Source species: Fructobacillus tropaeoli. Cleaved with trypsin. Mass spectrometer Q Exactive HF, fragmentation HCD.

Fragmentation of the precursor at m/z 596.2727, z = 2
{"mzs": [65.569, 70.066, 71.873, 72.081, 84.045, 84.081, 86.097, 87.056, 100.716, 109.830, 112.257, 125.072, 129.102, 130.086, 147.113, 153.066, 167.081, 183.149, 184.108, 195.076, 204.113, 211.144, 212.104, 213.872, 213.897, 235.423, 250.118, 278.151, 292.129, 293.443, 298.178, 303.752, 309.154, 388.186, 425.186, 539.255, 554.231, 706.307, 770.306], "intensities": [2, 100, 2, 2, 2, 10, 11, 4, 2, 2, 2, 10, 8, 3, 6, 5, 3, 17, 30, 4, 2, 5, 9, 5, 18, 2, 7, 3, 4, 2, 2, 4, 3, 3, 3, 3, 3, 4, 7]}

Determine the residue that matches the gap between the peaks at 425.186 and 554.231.
The spacing of 129.045 matches glutamate (E), whose residue mass is 129.043.

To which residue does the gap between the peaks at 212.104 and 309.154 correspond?
Gap 97.050: proline (P), residue mass 97.053.

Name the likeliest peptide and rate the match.
NPPISEEM(+15.99)MK
Match confidence: 90%
Alternative assignments: NPPISEEMM(+15.99)K [10%]
The doubt is over which residue is modified.

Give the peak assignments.
- y1, 147.113
- y2, 278.151
- y3, 425.186
- y4, 554.231
- y6, 770.306
- y9++, 539.255
- b2, 212.104
- b3, 309.154
- y1-H2O, 129.102
- y1-NH3, 130.086
- y6-CH4SO, 706.307
- b2-NH3, 195.076
- b3-NH3, 292.129
- a1, 87.056
- a2, 184.108
- internal PI-CO, 183.149
- internal PI, 211.144
- internal PIS, 298.178
- imm P, 70.066
- imm E-H2O, 84.045
- imm K-NH3, 84.081
- imm L/I, 86.097